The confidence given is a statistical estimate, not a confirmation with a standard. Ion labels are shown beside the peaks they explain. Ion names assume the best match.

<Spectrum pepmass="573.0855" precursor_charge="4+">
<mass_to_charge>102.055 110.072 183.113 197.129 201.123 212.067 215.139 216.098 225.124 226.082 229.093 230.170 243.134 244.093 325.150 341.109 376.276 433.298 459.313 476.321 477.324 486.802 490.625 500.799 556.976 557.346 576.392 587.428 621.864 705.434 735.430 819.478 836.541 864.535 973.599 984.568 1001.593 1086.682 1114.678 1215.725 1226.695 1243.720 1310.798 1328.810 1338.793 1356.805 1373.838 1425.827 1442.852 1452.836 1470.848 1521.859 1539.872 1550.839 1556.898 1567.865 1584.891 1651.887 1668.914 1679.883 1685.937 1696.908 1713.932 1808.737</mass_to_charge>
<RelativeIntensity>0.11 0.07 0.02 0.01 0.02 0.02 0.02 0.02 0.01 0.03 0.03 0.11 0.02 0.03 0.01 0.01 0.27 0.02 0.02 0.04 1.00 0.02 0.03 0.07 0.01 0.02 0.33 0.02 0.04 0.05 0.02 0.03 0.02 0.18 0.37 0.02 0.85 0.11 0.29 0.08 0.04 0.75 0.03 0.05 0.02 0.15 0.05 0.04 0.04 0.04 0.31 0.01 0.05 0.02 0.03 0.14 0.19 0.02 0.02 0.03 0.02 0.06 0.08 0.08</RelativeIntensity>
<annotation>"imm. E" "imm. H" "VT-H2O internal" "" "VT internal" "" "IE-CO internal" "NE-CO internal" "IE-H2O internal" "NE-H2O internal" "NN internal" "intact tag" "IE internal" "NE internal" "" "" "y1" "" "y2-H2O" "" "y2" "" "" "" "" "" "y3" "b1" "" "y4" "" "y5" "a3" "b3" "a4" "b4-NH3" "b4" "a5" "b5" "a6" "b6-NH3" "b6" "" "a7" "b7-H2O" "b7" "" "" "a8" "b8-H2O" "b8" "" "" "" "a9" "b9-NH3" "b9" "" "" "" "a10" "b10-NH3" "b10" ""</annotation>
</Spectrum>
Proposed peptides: {"(+229.16)-K(+229.16)YNHIELNNEVTK(+229.16)": "firm, 99%"}
Modifications: a TMT 6/10/11-plex tag on the N-terminus, a TMT 6/10/11-plex tag on K1 and a TMT 6/10/11-plex tag on K13
Chemical formula: C94[13C]12H172N23[15N]3O29
Calculated mass: 2288.3097 Da
Precursor error: +1.4 ppm
Share of listed intensity explained: 90%
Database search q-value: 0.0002
Neutral mass: 2288.313 Da
Residues whose order the peaks leave open: Y2-N3

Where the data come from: The sample derives from Staphylococcus aureus. Sample conditions: tmt mix: ticagrelor doses and temperatures (2D thermal proteome profiling). Digestion protease: trypsin. The measurements were made on Q Exactive.